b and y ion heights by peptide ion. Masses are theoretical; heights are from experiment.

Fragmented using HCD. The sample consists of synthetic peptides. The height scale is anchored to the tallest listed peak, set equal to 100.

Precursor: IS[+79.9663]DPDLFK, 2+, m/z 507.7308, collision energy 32
147.1128 30 y1
281.0897 18 b2
294.1812 25 y2
310.1761 14 y5++
407.2653 15 y3
522.2922 5 y4
619.3450 100 y5
734.3719 9 y6
901.3703 11 y7

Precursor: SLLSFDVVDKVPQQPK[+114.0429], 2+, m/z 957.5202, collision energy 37
201.1234 23 b2
261.1557 16 y1
314.2074 6 b3
358.2085 100 y2
401.2395 3 b4
486.2671 2 y3
663.3348 5 b6
711.3784 20 y5
762.4033 2 b7
810.4468 2 y6
861.4716 1 b8
938.5418 2 y7
1053.5687 2 y8
1152.6372 1 y9
1203.6620 6 b11

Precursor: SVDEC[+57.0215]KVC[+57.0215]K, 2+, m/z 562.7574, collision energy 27
147.1128 14 y1
187.1077 40 b2
302.1347 14 b3
307.1435 21 y2
347.6724 3 y5++
406.2119 9 y3
412.1937 6 y6++
431.1772 4 b4
469.7072 73 y7++
519.2413 15 y8++
534.3068 9 y4
591.2079 3 b5
694.3375 19 y5
719.3029 3 b6
818.3713 11 b7
823.3801 19 y6
938.4070 100 y7
978.4019 11 b8

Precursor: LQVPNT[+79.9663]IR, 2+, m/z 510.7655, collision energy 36
175.1190 26 y1
242.1499 100 b2
288.2030 29 y2
340.6600 15 y5++
341.2183 7 b3
680.3127 37 y5
779.3811 10 y6

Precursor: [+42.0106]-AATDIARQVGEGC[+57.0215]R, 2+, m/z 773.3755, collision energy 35
175.1190 27 y1
185.0921 23 b2
286.1397 9 b3
335.1496 3 y2
392.1711 39 y3
401.1667 20 b4
481.2353 5 y8++
514.2507 10 b5
516.7538 7 y9++
521.2137 4 y4
573.2958 100 y10++
578.2351 23 y5
585.2878 4 b6
630.8093 5 y11++
677.3035 14 y6
681.3331 3 y12++
716.8517 3 y13++
741.3890 10 b7
805.3621 19 y7
869.4476 7 b8
968.5160 7 b9
1025.5375 5 b10
1154.5801 15 b11
1211.6014 4 b12
1371.6321 4 b13

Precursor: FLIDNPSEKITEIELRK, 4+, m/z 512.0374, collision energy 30
147.1128 4 y1
261.1598 27 b2
273.1739 1 y4++
303.2139 2 y2
329.7159 7 y5++
374.2438 2 b3
416.2980 9 y3
444.7611 7 y7++
481.6120 4 y12+++
489.2708 10 b4
501.3031 5 y8++
519.6263 100 y13+++
545.3406 16 y4
557.9686 6 y14+++
595.6633 1 y15+++
633.3580 1 y16+++
658.4246 13 y5
673.3879 2 y11++
721.9143 6 y12++
778.9358 62 y13++
787.4672 9 y6
836.4492 23 y14++
888.5149 10 y7
892.9913 2 y15++
1001.5990 4 y8

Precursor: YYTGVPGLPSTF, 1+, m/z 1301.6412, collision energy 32
166.0863 3 y1
267.1339 23 y2
327.1339 9 b2
354.1660 6 y3
428.1816 4 b3
451.2187 100 y4
485.2031 9 b4
564.3028 10 y5
584.2715 6 b5
718.3770 72 y7
738.3457 2 b7
851.4298 4 b8

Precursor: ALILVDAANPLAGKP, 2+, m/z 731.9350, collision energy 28
116.0706 14 y1
185.1284 38 b2
244.1656 10 y2
298.2125 100 b3
301.1870 26 y3
372.2242 21 y4
411.2966 53 b4
485.3082 1 y5
510.3650 20 b5
526.7904 2 y11++
582.3610 25 y6
625.3920 5 b6
639.8745 3 y13++
696.4039 23 y7
767.4410 28 y8
838.4781 23 y9
881.5091 9 b9
953.5051 84 y10
978.5618 3 b10
1052.5735 61 y11
1091.6459 3 b11
1162.6830 4 b12
1165.6576 36 y12
1219.7045 3 b13
1278.7416 5 y13